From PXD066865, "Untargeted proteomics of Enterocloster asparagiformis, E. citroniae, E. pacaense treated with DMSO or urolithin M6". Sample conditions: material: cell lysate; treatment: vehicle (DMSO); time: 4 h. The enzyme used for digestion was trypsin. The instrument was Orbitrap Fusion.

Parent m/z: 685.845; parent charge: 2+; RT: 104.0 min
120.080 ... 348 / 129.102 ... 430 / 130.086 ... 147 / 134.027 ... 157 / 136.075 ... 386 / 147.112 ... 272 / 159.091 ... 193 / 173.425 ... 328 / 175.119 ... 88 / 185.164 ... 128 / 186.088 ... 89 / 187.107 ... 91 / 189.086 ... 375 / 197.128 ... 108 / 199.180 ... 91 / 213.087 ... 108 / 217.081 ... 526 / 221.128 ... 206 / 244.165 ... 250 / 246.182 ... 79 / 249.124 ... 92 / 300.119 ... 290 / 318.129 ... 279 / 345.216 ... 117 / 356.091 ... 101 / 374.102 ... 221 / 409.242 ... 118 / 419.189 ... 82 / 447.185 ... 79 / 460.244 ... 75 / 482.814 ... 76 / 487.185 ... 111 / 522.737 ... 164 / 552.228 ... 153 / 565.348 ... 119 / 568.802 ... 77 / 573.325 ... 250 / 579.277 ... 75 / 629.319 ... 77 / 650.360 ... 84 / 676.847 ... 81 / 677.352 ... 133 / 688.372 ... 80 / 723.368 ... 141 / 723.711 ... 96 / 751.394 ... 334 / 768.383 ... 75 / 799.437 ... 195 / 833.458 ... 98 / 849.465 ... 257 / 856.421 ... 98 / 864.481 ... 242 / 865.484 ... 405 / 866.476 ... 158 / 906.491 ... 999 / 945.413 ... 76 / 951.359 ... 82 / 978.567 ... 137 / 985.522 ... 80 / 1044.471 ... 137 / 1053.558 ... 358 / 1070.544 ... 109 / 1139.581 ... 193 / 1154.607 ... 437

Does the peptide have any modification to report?
Modifications to report: none.

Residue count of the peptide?
The peptide is 12 residues long.

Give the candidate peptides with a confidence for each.
SETFGYILDTPK
Posterior probability: 0.99

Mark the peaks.
m/z 120.08: imm F
m/z 129.10: y1-H2O
m/z 130.09: y1-NH3
m/z 136.08: imm Y
m/z 147.11: y1
m/z 189.09: a2
m/z 217.08: b2
m/z 221.13: int(TF-CO)
m/z 244.17: y2
m/z 249.12: int(TF)
m/z 300.12: b3-H2O
m/z 318.13: b3
m/z 345.22: y3
m/z 447.19: b4-H2O
m/z 460.24: y4
m/z 568.80: y10-H2O^2
m/z 573.33: y5
m/z 849.47: y7
m/z 906.49: y8
m/z 1053.56: y9
m/z 1154.61: y10

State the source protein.
fructokinase (ABID13_001507, A0A3E2VJ31, Enterocloster citroniae), residues 68 to 79.